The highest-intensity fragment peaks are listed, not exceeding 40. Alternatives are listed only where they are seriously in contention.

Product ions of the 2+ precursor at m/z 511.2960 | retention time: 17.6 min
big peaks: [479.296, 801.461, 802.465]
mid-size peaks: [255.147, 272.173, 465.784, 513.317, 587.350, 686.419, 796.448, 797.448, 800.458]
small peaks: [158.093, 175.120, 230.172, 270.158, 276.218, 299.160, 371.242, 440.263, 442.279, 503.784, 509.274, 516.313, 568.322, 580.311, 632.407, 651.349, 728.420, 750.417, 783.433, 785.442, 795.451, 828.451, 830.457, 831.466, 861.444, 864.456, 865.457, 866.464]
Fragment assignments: 158.093: y1-17; 175.120: y1; 255.147: y2-17; 272.173: y2; 371.242: y3; 442.279: y4; 479.296: precursor-64(2+); 509.274: b2; 513.317: y5; 516.313: b3-64; 580.311: b3; 587.350: b4-64; 651.349: b4; 686.419: b5-64; 750.417: b5
Rank 1: (tmtpro)-GM(ox)AAVPR
Match probability: 99%
Calculated monoisotopic mass: 1020.5711 Da | Precursor mass error: +6.2 ppm | Matched intensity: 46% | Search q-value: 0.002 | Protein: Glutamate decarboxylase 2 (Gad2, P48320) | Taxon: Mus musculus

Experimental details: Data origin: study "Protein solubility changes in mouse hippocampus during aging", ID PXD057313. Species: Mus musculus. The study examines how protein solubility changes in the mouse hippocampus during aging, profiling soluble and insoluble protein fractions. Samples from different ages and fractions were labelled with 18-plex TMT, pooled, and fractionated by basic pH reverse phase chromatography, so each run holds all conditions. Experimental condition: run type: fraction series; material: hippocampus; fraction: 40. Peptides were produced with trypsin as the protease. Peptides were fragmented with HCD and the spectra were recorded on Orbitrap Exploris 480.